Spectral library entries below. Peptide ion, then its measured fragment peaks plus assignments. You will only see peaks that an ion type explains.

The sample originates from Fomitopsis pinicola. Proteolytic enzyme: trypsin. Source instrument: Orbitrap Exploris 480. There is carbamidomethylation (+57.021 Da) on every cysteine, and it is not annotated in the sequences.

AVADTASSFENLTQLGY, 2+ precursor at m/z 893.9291
120.081 12 F immonium
136.076 32 Y immonium
143.118 66 a2
171.113 100 b2
182.081 57 y1
214.155 15 a3
239.103 66 y2
242.151 32 b3
288.119 16 internal-ADT
343.197 16 internal-LTQ
352.187 25 y3
357.177 17 b4
359.156 13 internal-ADTA
440.216 11 b5-H2O
458.225 24 b5
462.238 12 y4-H2O
511.251 14 b6-H2O
529.258 22 b6
616.292 15 b7
832.388 19 b9-H2O
850.396 19 b9
961.423 12 b10-H2O
979.432 13 b10
1093.479 29 b11
1206.562 15 b12
1290.599 9 b13-NH3
Posterior probability: 99%

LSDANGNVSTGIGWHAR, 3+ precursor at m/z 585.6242
173.129 27 a2
175.120 45 y1
201.123 42 b2
298.139 19 b3-H2O
316.152 21 b3
383.210 22 y3
492.753 25 y9++
569.298 36 y4
626.316 89 y5
796.417 46 y7
897.471 48 y8
984.499 100 y9
1083.569 31 y10
Posterior probability: 99%

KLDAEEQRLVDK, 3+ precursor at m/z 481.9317
129.102 100 y1-H2O
130.086 31 y1-NH3
147.113 32 y1
262.140 20 y2
476.260 14 p-NH3+++
544.297 13 y9++
601.805 24 y10++
649.341 9 b11++
658.351 16 y11++
658.850 21 y11++ 13C
1016.536 7 y8
Posterior probability: 99%